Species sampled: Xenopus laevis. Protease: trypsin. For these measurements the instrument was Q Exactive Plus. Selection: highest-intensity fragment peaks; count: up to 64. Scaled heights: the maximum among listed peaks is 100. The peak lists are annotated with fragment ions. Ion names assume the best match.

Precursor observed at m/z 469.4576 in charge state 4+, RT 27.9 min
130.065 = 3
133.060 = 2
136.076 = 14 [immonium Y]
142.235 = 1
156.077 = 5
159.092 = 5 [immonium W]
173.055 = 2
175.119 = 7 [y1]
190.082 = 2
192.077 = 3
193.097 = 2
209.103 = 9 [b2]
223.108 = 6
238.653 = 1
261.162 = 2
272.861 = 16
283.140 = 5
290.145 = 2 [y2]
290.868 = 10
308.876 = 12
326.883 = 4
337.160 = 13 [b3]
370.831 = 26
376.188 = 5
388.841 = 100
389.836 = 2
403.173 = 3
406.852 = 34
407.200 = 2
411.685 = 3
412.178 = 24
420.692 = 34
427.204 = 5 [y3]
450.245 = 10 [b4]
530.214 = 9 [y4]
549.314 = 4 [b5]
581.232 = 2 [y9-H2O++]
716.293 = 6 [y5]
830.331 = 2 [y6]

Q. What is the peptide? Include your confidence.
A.
1. AHQLVM[Oxidation]EGYNWCHDR (confidence 99%)

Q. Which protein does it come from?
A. Serine/threonine-protein phosphatase (ppp2cb.L, A0A974DU18), residues 240 to 254; it is shared, with other genes numbering 2.

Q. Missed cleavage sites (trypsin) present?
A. Count: 0.

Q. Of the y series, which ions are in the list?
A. y1, y2, y3, y4, y5 and y6.

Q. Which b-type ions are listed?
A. b2, b3, b4 and b5.